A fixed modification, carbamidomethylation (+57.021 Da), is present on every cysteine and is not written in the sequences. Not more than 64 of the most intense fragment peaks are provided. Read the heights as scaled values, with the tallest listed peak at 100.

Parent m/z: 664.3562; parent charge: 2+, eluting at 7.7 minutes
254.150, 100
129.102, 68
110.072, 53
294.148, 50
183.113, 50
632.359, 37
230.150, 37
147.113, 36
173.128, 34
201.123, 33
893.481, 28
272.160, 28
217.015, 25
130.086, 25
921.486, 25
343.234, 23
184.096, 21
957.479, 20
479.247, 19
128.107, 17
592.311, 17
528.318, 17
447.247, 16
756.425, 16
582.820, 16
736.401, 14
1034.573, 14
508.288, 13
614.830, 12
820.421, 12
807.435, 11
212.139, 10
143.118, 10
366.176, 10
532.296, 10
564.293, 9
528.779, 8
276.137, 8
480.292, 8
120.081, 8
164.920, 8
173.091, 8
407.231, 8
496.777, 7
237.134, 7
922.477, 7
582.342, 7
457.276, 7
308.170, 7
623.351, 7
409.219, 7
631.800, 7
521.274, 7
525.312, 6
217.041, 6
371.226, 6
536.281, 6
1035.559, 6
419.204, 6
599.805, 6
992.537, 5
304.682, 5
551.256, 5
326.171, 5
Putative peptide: VTAVHK[+100.0160]ANIM[+15.9949]K
Est. probability: 0.99
Modifications: succinylation on K6 and oxidation on M10
Chemical formula: C57H98N16O18S
Error: +1.0 ppm
Intensity explained: 81%
Backbone bonds with an ion: 9 of 10
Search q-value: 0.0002
Residues the ladder does not order: V1-T2
Ion assignments: 147.113 = y1, 294.148 = y2, 407.231 = y3, 521.274 = y4, 592.311 = y5, 820.421 = y6, 957.479 = y7, 479.247 = y7^2, 528.779 = y8^2, 564.293 = y9^2, 201.123 = b2, 272.160 = b3, 371.226 = b4, 508.288 = b5, 736.401 = b6, 807.435 = b7, 921.486 = b8, 1034.573 = b9, 129.102 = y1-18, 130.086 = y1-17, 230.150 = y2-64, 276.137 = y2-18, 457.276 = y4-64, 756.425 = y6-64, 447.247 = y7-64^2, 496.777 = y8-64^2, 532.296 = y9-64^2, 183.113 = b2-18, 254.150 = b3-18, 173.128 = a2, 343.234 = a4, 480.292 = a5, 893.481 = a8, 632.359 = p-64^2, 173.091 = internal-TA, 237.134 = internal-VH, 308.170 = internal-AVH, 366.176 = internal-HK[+100.0160], 409.219 = internal-TAVH, 536.281 = internal-AVHK[+100.0160], 551.256 = internal-HK[+100.0160]AN, 110.072 = immonium H

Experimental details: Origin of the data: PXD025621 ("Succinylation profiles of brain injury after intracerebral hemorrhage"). Source species: Mus musculus. Sample conditions: strain: C57BL/6; material: brain tissue; treatment: sham (saline injection); time: 3 days after surgery; extract: succinyllysine-enriched peptides. Peptides were produced with trypsin as the protease. Instrument: Q Exactive HF; fragmentation: HCD.